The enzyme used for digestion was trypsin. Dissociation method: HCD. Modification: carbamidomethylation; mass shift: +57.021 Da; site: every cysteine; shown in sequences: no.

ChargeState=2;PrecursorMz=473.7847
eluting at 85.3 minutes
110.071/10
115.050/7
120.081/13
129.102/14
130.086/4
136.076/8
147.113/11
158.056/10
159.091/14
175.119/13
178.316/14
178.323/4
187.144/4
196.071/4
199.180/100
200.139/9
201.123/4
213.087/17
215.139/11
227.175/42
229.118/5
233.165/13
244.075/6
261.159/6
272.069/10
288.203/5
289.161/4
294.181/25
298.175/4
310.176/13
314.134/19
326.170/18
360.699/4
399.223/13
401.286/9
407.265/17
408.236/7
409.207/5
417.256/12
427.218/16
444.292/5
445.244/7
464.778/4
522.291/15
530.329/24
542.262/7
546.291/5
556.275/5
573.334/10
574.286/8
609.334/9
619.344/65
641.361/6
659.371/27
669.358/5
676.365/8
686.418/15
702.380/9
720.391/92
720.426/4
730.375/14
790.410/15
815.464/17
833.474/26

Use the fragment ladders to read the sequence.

Precursor neutral mass is 945.555 Da (m/z 473.7847, charge state 2+).

y-ion series, C-terminus onward, starting at 19.018 (water plus a proton):
y1 147.113: +128.095 = K
y2 294.181: +147.068 = F
y3 407.265: +113.084 = L/I
y4 522.291: +115.026 = D
y5 619.344: +97.053 = P
y6 720.391: +101.047 = T
y7 833.474: +113.083 = L/I
Going from the last y ion to the whole peptide (MH+): 113.09 = L/I

The matching sequence is ILTPDIFK, which has a calculated mass of 945.554 Da. The mass differences alone cannot distinguish L from I.

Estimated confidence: high, 99%
Peak assignments: 120.081 imm F, 129.102 y1-H2O+, 130.086 y1-NH3+, 147.113 y1+, 187.144 LT-CO internal, 199.180 a2+, 201.123 DI-CO internal, 213.087 PD internal, 215.139 LT internal, 227.175 b2+, 229.118 DI internal, 233.165 IF-CO internal, 261.159 IF internal, 294.181 y2+, 310.176 y5++, 314.134 TPD internal, 326.170 PDI internal, 360.699 y6++, 407.265 y3+, 408.236 y7-H2O++, 427.218 LTPD internal, 464.778 parent-H2O++, 522.291 y4+, 619.344 y5+, 702.380 y6-H2O+, 720.391 y6+, 815.464 y7-H2O+, 833.474 y7+